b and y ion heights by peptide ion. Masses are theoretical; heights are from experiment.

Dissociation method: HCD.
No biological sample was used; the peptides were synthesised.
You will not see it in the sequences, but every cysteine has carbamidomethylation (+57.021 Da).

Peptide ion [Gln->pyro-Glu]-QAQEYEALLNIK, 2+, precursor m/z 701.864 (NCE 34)
147.1128 16 y1
183.0764 14 b2
260.1969 15 y2
311.1350 100 b3
374.2398 37 y3
440.1776 56 b4
487.3239 36 y4
600.4079 22 y5
603.2409 14 b5
671.4450 39 y6
732.2835 10 b6
800.4876 42 y7
803.3206 6 b7
963.5510 32 y8
1092.5935 12 y9

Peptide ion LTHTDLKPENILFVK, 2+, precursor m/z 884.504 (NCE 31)
147.1128 27 y1
246.1812 31 y2
352.1979 37 b3
393.2496 59 y3
453.2456 16 b4
506.3337 24 y4
568.2725 60 b5
631.8406 31 b11²⁺
681.3566 53 b6
688.3826 35 b12²⁺
733.4607 11 y6
761.9169 25 b13²⁺
777.4379 56 y13²⁺
809.4516 33 b7
827.9618 19 y14²⁺
959.5560 100 y8
1087.6510 40 y9
1149.5898 13 b10
1200.7351 20 y10
1262.6740 16 b11
1315.7620 21 y11
1375.7579 24 b12
1416.8097 25 y12
1522.8264 16 b13

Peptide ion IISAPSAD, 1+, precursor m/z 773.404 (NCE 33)
205.0819 2 y2
227.1754 8 b2
292.1139 3 y3
314.2074 4 b3
385.2445 2 b4
389.1667 100 y4
460.2038 14 y5
547.2358 5 y6
640.3665 3 b7

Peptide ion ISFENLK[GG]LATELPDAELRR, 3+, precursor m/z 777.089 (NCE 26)
175.1190 4 y1
201.1234 21 b2
322.6956 21 y5²⁺
428.7354 11 y7²⁺
477.2344 11 b4
485.2774 12 y8²⁺
549.7988 4 y9²⁺
591.2773 10 b5
600.3226 14 y10²⁺
635.8411 34 y11²⁺
644.3839 8 y5
692.3832 63 y12²⁺
704.3614 11 b6
813.4521 84 y13²⁺
856.4636 7 y7
869.9941 40 y14²⁺
927.0156 100 y15²⁺
946.4993 7 b7
991.5369 81 y16²⁺
1059.5834 4 b8
1065.0712 79 y17²⁺
1108.5872 67 y18²⁺

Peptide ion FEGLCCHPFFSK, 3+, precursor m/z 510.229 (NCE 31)
147.1128 27 y1
234.1448 21 y2
277.1183 32 b2
334.1397 9 b3
381.2133 17 y3
461.7156 5 y7²⁺
528.2817 7 y4
541.7310 39 y8²⁺
598.2730 10 y9²⁺
625.3344 54 y5
626.7837 100 y10²⁺
691.3050 25 y11²⁺
762.3933 15 y6
922.4240 17 y7
1082.4546 19 y8

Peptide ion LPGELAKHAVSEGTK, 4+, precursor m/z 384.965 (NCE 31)
147.1128 21 y1
211.1441 19 b2
248.1605 8 y2
261.1319 1 y5²⁺
305.1819 31 y3
380.8839 2 y11³⁺
397.2082 13 b4
414.7141 34 y8²⁺
423.7452 4 b8²⁺
434.2245 9 y4
442.9052 5 y13³⁺
459.2638 4 b9²⁺
464.2490 3 b14³⁺
475.2562 100 y14³⁺
478.7616 9 y9²⁺
514.2802 9 y10²⁺
521.2566 44 y5
570.8222 21 y11²⁺
620.3250 22 y6
635.3435 10 y12²⁺
663.8542 62 y13²⁺
691.3621 39 y7
828.4210 23 y8
956.5160 3 y9
1027.5531 2 y10

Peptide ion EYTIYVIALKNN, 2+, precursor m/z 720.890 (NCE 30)
133.0608 18 y1
247.1037 52 y2
293.1132 56 b2
375.1987 100 y3
394.1609 74 b3
488.2827 49 y4
559.3198 81 y5
672.4039 94 y6
771.4723 71 y7
934.5356 89 y8